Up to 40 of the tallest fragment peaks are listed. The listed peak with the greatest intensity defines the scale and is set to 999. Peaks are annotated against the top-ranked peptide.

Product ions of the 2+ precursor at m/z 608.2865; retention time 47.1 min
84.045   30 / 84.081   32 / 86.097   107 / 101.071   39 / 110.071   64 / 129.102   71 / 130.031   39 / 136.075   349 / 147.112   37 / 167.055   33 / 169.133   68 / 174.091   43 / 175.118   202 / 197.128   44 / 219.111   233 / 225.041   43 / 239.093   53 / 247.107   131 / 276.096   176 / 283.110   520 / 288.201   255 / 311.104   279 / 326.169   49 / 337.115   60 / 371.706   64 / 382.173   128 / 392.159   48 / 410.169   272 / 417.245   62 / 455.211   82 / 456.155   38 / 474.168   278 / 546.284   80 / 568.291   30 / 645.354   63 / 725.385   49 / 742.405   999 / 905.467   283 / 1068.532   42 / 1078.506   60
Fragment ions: 742.405 is y_6+ | 283.110 is a_2+ | 136.075 is Y immonium | 905.467 is y_7+ | 311.104 is b_2+ | 474.168 is b_3+ | 410.169 is b_3-CH4SO+ | 288.201 is y_2+ | 175.118 is y_1+ | 247.107 is b_2-CH4SO+ | 86.097 is L/I immonium | 455.211 is internal-PVEE | 546.284 is y_4+ | 169.133 is internal-PV-CO | 371.706 is y_6++ | 645.354 is y_5+ | 417.245 is y_3+ | 725.385 is y_6-NH3+ | 326.169 is internal-PVE | 197.128 is internal-PV | 1068.532 is y_8+ | 456.155 is b_3-H2O+ | 84.045 is E-H2O immonium | 568.291 is internal-PVEEI
Peptide call: M[+15.9949]YYPVEEIR
Match confidence: near certain, 99%
Modified residues: oxidation on M1; Elemental formula: C55H82N12O17S; Error: -4.7 ppm; Backbone bonds with an ion: 8 of 8; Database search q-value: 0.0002; Neutral mass: 1214.558 Da

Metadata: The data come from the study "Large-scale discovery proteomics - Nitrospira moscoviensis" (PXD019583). Sample species: Nitrospira moscoviensis. Sample conditions: run type: fraction series; strain: M-1; genome: NZ_CP011801.1; material: cells; medium: NOB mineral salts medium with nitrite; setting: membrane bioreactor, steady state; extract: soluble protein fraction, high pH reversed-phase fractionated; fraction: high pH fraction 3. Proteins were cut into peptides with trypsin. The instrument in this experiment was Q Exactive.